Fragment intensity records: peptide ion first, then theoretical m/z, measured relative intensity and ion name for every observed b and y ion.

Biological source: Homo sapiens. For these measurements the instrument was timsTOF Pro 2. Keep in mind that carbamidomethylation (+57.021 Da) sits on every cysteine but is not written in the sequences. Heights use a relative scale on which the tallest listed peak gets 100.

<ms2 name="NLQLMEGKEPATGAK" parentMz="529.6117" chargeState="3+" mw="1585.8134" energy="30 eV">
<ions>
<peak mz="376.219" intensity="28.6" annotation="y4"/>
<peak mz="447.256" intensity="31.6" annotation="y5"/>
<peak mz="494.259" intensity="48.5" annotation="y10++"/>
<peak mz="544.309" intensity="35.2" annotation="y6"/>
<peak mz="559.779" intensity="35.4" annotation="y11++"/>
<peak mz="606.308" intensity="21.3" annotation="b11++"/>
<peak mz="616.321" intensity="100.0" annotation="y12++"/>
<peak mz="673.352" intensity="34.6" annotation="y7"/>
<peak mz="680.350" intensity="47.7" annotation="y13++"/>
<peak mz="685.343" intensity="37.6" annotation="b13++"/>
<peak mz="858.468" intensity="35.2" annotation="y9"/>
<peak mz="914.476" intensity="3.8" annotation="b8"/>
<peak mz="987.511" intensity="23.4" annotation="y10"/>
<peak mz="1043.519" intensity="6.3" annotation="b9"/>
<peak mz="1118.551" intensity="22.9" annotation="y11"/>
</ions>
</ms2>

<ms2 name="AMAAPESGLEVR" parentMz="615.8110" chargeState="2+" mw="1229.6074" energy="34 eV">
<ions>
<peak mz="203.085" intensity="7.2" annotation="b2"/>
<peak mz="274.122" intensity="42.5" annotation="b3"/>
<peak mz="274.187" intensity="7.1" annotation="y2"/>
<peak mz="345.159" intensity="13.4" annotation="b4"/>
<peak mz="403.230" intensity="8.7" annotation="y3"/>
<peak mz="516.314" intensity="3.7" annotation="y4"/>
<peak mz="573.336" intensity="14.1" annotation="y5"/>
<peak mz="658.286" intensity="4.7" annotation="b7"/>
<peak mz="660.367" intensity="37.1" annotation="y6"/>
<peak mz="789.410" intensity="21.0" annotation="y7"/>
<peak mz="886.463" intensity="100.0" annotation="y8"/>
<peak mz="957.500" intensity="17.3" annotation="y9"/>
<peak mz="1028.537" intensity="12.2" annotation="y10"/>
<peak mz="1159.578" intensity="3.0" annotation="y11"/>
</ions>
</ms2>

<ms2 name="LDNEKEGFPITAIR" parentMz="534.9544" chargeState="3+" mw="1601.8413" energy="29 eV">
<ions>
<peak mz="335.716" intensity="69.3" annotation="y6++"/>
<peak mz="359.240" intensity="68.9" annotation="y3"/>
<peak mz="460.288" intensity="49.0" annotation="y4"/>
<peak mz="515.746" intensity="62.1" annotation="b9++"/>
<peak mz="573.372" intensity="100.0" annotation="y5"/>
<peak mz="600.299" intensity="26.4" annotation="b5"/>
<peak mz="670.425" intensity="88.1" annotation="y6"/>
<peak mz="687.872" intensity="47.5" annotation="y12++"/>
<peak mz="729.341" intensity="39.1" annotation="b6"/>
<peak mz="786.363" intensity="36.4" annotation="b7"/>
<peak mz="817.493" intensity="40.2" annotation="y7"/>
<peak mz="874.515" intensity="21.1" annotation="y8"/>
<peak mz="933.431" intensity="50.2" annotation="b8"/>
</ions>
</ms2>

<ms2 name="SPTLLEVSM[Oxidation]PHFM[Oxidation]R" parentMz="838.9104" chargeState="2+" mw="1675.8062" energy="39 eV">
<ions>
<peak mz="286.140" intensity="90.8" annotation="b3"/>
<peak mz="641.350" intensity="60.5" annotation="b6"/>
<peak mz="740.419" intensity="100.0" annotation="b7"/>
<peak mz="937.402" intensity="86.1" annotation="y7"/>
<peak mz="1036.470" intensity="44.1" annotation="y8"/>
</ions>
</ms2>

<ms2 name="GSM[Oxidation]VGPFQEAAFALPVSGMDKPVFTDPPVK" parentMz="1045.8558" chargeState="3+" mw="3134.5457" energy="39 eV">
<ions>
<peak mz="292.096" intensity="45.1" annotation="b3"/>
<peak mz="391.165" intensity="36.5" annotation="b4"/>
<peak mz="440.287" intensity="100.0" annotation="y4"/>
<peak mz="448.186" intensity="45.9" annotation="b5"/>
<peak mz="692.307" intensity="15.0" annotation="b7"/>
<peak mz="759.387" intensity="57.2" annotation="y14++"/>
<peak mz="820.366" intensity="23.4" annotation="b8"/>
<peak mz="949.508" intensity="61.4" annotation="y18++"/>
<peak mz="999.551" intensity="19.9" annotation="y9"/>
<peak mz="1023.042" intensity="23.9" annotation="y19++"/>
<peak mz="1094.080" intensity="27.3" annotation="y21++"/>
<peak mz="1117.535" intensity="59.0" annotation="b22++"/>
<peak mz="1222.630" intensity="12.9" annotation="y23++"/>
<peak mz="1309.588" intensity="26.0" annotation="b13"/>
<peak mz="1373.201" intensity="65.6" annotation="y26++"/>
<peak mz="1373.713" intensity="22.0" annotation="y12"/>
<peak mz="1422.736" intensity="18.9" annotation="y27++"/>
</ions>
</ms2>

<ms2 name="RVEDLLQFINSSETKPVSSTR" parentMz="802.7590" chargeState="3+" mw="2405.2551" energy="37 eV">
<ions>
<peak mz="363.199" intensity="43.3" annotation="y3"/>
<peak mz="385.219" intensity="38.9" annotation="b3"/>
<peak mz="387.727" intensity="44.0" annotation="y7++"/>
<peak mz="427.740" intensity="34.6" annotation="b7++"/>
<peak mz="450.231" intensity="32.9" annotation="y4"/>
<peak mz="500.246" intensity="44.3" annotation="b4"/>
<peak mz="501.274" intensity="8.4" annotation="b8++"/>
<peak mz="613.330" intensity="45.3" annotation="b5"/>
<peak mz="646.352" intensity="100.0" annotation="y6"/>
<peak mz="726.414" intensity="44.3" annotation="b6"/>
<peak mz="774.447" intensity="28.9" annotation="y7"/>
<peak mz="854.473" intensity="23.2" annotation="b7"/>
<peak mz="875.495" intensity="34.9" annotation="y8"/>
<peak mz="1001.541" intensity="35.6" annotation="b8"/>
<peak mz="1004.537" intensity="26.2" annotation="y9"/>
<peak mz="1011.529" intensity="75.1" annotation="y18++"/>
<peak mz="1091.569" intensity="16.8" annotation="y10"/>
<peak mz="1114.625" intensity="41.3" annotation="b9"/>
<peak mz="1228.668" intensity="36.9" annotation="b10"/>
<peak mz="1292.644" intensity="11.1" annotation="y12"/>
</ions>
</ms2>

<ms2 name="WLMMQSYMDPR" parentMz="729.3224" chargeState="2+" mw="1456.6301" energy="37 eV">
<ions>
<peak mz="272.172" intensity="73.1" annotation="y2"/>
<peak mz="300.171" intensity="76.7" annotation="b2"/>
<peak mz="387.199" intensity="43.1" annotation="y3"/>
<peak mz="431.211" intensity="66.5" annotation="b3"/>
<peak mz="518.239" intensity="57.9" annotation="y4"/>
<peak mz="562.252" intensity="46.2" annotation="b4"/>
<peak mz="681.302" intensity="78.7" annotation="y5"/>
<peak mz="690.310" intensity="54.3" annotation="b5"/>
<peak mz="768.334" intensity="54.8" annotation="y6"/>
<peak mz="777.342" intensity="66.5" annotation="b6"/>
<peak mz="896.393" intensity="100.0" annotation="y7"/>
<peak mz="940.406" intensity="11.7" annotation="b7"/>
<peak mz="1027.434" intensity="62.5" annotation="y8"/>
<peak mz="1158.474" intensity="84.8" annotation="y9"/>
<peak mz="1186.473" intensity="40.1" annotation="b9"/>
<peak mz="1271.558" intensity="56.8" annotation="y10"/>
</ions>
</ms2>

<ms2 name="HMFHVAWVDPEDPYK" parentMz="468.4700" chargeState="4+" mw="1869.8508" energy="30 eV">
<ions>
<peak mz="269.107" intensity="15.9" annotation="b2"/>
<peak mz="277.121" intensity="15.1" annotation="b4++"/>
<peak mz="310.176" intensity="19.0" annotation="y2"/>
<peak mz="326.655" intensity="16.1" annotation="b5++"/>
<peak mz="362.173" intensity="17.8" annotation="b6++"/>
<peak mz="374.679" intensity="17.2" annotation="y6++"/>
<peak mz="407.229" intensity="100.0" annotation="y3"/>
<peak mz="416.175" intensity="49.9" annotation="b3"/>
<peak mz="455.213" intensity="42.3" annotation="b7++"/>
<peak mz="504.747" intensity="14.1" annotation="b8++"/>
<peak mz="522.256" intensity="8.9" annotation="y4"/>
<peak mz="553.234" intensity="44.0" annotation="b4"/>
<peak mz="562.261" intensity="14.1" annotation="b9++"/>
<peak mz="651.298" intensity="11.2" annotation="y5"/>
<peak mz="652.302" intensity="18.6" annotation="b5"/>
<peak mz="723.340" intensity="35.3" annotation="b6"/>
<peak mz="748.351" intensity="17.0" annotation="y6"/>
<peak mz="781.348" intensity="11.7" annotation="b13++"/>
<peak mz="909.419" intensity="7.1" annotation="b7"/>
<peak mz="962.447" intensity="7.5" annotation="y8"/>
<peak mz="1123.514" intensity="8.7" annotation="b9"/>
</ions>
</ms2>

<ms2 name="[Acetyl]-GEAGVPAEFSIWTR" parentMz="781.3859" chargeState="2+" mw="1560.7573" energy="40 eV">
<ions>
<peak mz="229.082" intensity="50.4" annotation="b2"/>
<peak mz="276.167" intensity="27.8" annotation="y2"/>
<peak mz="300.119" intensity="69.0" annotation="b3"/>
<peak mz="357.140" intensity="100.0" annotation="b4"/>
<peak mz="456.209" intensity="42.0" annotation="b5"/>
<peak mz="662.362" intensity="13.0" annotation="y5"/>
<peak mz="809.430" intensity="24.9" annotation="y6"/>
<peak mz="938.473" intensity="30.4" annotation="y7"/>
<peak mz="1009.510" intensity="32.5" annotation="y8"/>
<peak mz="1106.563" intensity="66.7" annotation="y9"/>
<peak mz="1205.631" intensity="15.4" annotation="y10"/>
<peak mz="1262.653" intensity="40.9" annotation="y11"/>
</ions>
</ms2>

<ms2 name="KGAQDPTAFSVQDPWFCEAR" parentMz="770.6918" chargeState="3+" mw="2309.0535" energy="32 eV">
<ions>
<peak mz="500.246" intensity="51.2" annotation="b5"/>
<peak mz="535.229" intensity="38.9" annotation="y4"/>
<peak mz="604.761" intensity="67.8" annotation="y9++"/>
<peak mz="654.296" intensity="59.7" annotation="y10++"/>
<peak mz="673.323" intensity="59.2" annotation="b13++"/>
<peak mz="682.298" intensity="68.3" annotation="y5"/>
<peak mz="721.849" intensity="100.0" annotation="b14++"/>
<peak mz="769.384" intensity="36.5" annotation="b8"/>
<peak mz="771.346" intensity="20.8" annotation="y12++"/>
<peak mz="868.377" intensity="50.7" annotation="y6"/>
<peak mz="916.452" intensity="35.5" annotation="b9"/>
<peak mz="965.430" intensity="43.6" annotation="y7"/>
<peak mz="1003.484" intensity="49.3" annotation="b10"/>
<peak mz="1080.457" intensity="25.1" annotation="y8"/>
<peak mz="1102.553" intensity="44.6" annotation="b11"/>
<peak mz="1208.515" intensity="39.8" annotation="y9"/>
<peak mz="1230.611" intensity="30.8" annotation="b12"/>
<peak mz="1541.684" intensity="63.0" annotation="y12"/>
</ions>
</ms2>